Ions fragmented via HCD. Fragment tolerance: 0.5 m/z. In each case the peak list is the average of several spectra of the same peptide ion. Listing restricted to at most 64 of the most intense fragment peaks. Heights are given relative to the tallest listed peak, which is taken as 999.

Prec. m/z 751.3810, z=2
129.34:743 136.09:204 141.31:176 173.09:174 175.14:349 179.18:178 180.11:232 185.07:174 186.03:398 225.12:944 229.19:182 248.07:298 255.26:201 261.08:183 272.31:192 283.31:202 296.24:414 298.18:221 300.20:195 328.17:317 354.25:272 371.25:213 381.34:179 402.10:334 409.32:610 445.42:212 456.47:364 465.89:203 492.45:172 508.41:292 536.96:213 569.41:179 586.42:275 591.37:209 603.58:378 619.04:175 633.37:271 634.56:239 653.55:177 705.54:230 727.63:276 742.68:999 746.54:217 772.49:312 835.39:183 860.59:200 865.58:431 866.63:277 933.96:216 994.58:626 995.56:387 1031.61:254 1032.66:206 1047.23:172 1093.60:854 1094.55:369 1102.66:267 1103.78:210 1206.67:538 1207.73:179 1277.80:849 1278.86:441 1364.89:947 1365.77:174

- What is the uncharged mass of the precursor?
  1500.747 Da, calculated as (m/z − 1.00728) × 2.

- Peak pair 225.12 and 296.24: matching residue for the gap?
  Gap: 71.12 | Match: alanine (A) | Residue mass: 71.04

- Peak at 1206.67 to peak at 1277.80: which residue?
  The two peaks differ by 71.13; this matches alanine (A), residue mass 71.04.

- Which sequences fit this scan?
  * HSAIVEYVFSGHR, almost certain, 99%

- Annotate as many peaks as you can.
  136.09 (imm Y), 175.14 (y(1)+), 225.12 (b(2)+), 296.24 (b(3)+), 381.34 (a(4)+), 409.32 (b(4)+), 456.47 (y(4)+), 508.41 (b(5)+), 586.42 (y(5)-NH3+), 603.58 (y(5)+), 742.68 (precursor-H2O++), 865.58 (y(7)+), 866.63 (y(7)+ iso1), 994.58 (y(8)+), 995.56 (y(8)+ iso1), 1093.60 (y(9)+), 1094.55 (y(9)+ iso1), 1206.67 (y(10)+), 1207.73 (y(10)+ iso1), 1277.80 (y(11)+), 1278.86 (y(11)+ iso1), 1364.89 (y(12)+), 1365.77 (y(12)+ iso1)